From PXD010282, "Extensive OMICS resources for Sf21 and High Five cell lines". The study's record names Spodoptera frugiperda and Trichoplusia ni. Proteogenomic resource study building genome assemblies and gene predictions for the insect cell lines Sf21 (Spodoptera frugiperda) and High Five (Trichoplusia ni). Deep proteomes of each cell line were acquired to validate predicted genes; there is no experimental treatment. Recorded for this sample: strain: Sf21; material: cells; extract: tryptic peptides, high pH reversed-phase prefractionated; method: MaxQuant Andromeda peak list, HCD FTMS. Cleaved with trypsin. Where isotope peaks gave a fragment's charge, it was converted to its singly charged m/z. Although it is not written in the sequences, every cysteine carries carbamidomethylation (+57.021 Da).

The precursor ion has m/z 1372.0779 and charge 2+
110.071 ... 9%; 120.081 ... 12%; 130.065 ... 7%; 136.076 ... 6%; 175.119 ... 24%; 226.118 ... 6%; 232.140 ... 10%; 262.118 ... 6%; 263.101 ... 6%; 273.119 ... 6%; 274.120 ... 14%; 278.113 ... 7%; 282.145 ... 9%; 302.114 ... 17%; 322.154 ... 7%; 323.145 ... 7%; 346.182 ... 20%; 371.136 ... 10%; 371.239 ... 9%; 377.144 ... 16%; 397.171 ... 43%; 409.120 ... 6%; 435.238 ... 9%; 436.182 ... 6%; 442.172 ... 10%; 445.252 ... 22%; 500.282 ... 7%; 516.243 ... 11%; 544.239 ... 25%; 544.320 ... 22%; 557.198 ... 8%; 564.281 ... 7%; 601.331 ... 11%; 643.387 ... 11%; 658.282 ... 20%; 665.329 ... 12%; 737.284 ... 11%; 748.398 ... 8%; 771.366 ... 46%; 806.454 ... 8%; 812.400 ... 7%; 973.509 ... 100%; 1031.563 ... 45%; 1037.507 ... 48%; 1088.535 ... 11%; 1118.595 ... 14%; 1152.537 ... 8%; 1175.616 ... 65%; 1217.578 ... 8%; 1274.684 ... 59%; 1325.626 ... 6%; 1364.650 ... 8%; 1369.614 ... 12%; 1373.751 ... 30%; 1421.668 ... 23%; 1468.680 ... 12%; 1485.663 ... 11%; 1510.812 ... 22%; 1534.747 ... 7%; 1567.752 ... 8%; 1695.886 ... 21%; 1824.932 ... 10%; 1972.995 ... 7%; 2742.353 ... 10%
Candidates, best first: {"DWSANYCTM[+15.9949]LGFEDPQFTELM[+15.9949]R": "99%"}
Molecular formula: C119H171N29O40S3
Error: +0.4 ppm
Share of listed intensity explained: 40%
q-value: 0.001
Protein match: Citrate synthase (LOC118262833, A0A2H1VNY9)
Protein positions: 237-258
Protein's organism: Spodoptera frugiperda
Measured neutral mass: 2742.141 Da
Ion assignments: 120.081: imm. F, 136.076: imm. Y, 175.119: y1, 273.119: internal SAN, 274.120: a2, 302.114: b2, 322.154: y2, 371.136: b3-18, 371.239: y3-64, 409.120: internal CTM[+15.9949], 435.238: y3, 436.182: internal SANY, 442.172: b4-18, 500.282: y4-64, 557.198: b5-17, 564.281: y4, 601.331: y5-64, 665.329: y5, 737.284: b6, 748.398: y6-64, 812.400: y6, 973.509: y8-64, 1037.507: y8, 1088.535: y9-64, 1152.537: y9, 1217.578: y10-64, 1364.650: y11-64, 1421.668: y12-64, 1485.663: y12, 1534.747: y13-64